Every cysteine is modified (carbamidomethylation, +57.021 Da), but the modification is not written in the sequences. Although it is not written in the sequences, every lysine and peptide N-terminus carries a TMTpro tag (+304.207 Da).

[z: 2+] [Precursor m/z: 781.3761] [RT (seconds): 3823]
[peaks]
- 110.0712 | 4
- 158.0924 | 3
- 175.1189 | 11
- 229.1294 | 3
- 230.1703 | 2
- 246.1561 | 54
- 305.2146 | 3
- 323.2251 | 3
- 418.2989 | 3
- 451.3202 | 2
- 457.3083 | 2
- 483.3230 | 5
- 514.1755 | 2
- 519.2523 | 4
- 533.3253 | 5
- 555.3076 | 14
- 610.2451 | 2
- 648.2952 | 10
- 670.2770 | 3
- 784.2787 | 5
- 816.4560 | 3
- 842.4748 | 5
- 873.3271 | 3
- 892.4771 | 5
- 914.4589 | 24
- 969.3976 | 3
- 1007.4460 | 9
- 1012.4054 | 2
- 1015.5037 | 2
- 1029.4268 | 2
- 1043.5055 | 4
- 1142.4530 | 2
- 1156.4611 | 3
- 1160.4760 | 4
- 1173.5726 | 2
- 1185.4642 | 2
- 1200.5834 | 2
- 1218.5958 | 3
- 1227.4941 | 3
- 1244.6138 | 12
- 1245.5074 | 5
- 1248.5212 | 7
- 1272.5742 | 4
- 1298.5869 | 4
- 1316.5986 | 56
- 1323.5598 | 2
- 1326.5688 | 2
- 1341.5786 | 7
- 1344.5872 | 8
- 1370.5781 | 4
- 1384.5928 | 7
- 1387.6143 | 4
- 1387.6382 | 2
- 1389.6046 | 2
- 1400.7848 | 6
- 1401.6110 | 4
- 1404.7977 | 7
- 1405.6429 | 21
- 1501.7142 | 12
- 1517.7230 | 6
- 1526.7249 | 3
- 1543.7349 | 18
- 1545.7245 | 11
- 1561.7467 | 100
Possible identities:
#1 LDLMDEGTDAR + a sodium ion in place of a proton (+21.982 Da) (site open), probability 0.90
Labelled peaks:
158.0924,y1-NH3+
175.1189,y1+
229.1294,y2-NH3+
246.1561,y2+
305.2146,tag ion
418.2989,b1+
519.2523,y5+
555.3076,b2+
648.2952,y6+
914.4589,b5+
1007.4460,y9+
1015.5037,a6+
1043.5055,b6+
1298.5869,b9-H2O+
1316.5986,b9+
1387.6382,b10+
1561.7467,precursor+

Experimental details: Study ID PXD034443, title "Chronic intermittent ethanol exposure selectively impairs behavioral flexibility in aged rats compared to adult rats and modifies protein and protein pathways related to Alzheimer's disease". The origin of the sample is Rattus norvegicus. Conditions of this sample: material: hippocampus; time: aged (70 weeks old at start); tmt mix: ethanol gavage and water gavage rats; fraction: 14. Cleavage enzyme: trypsin. The data come from Q Exactive HF.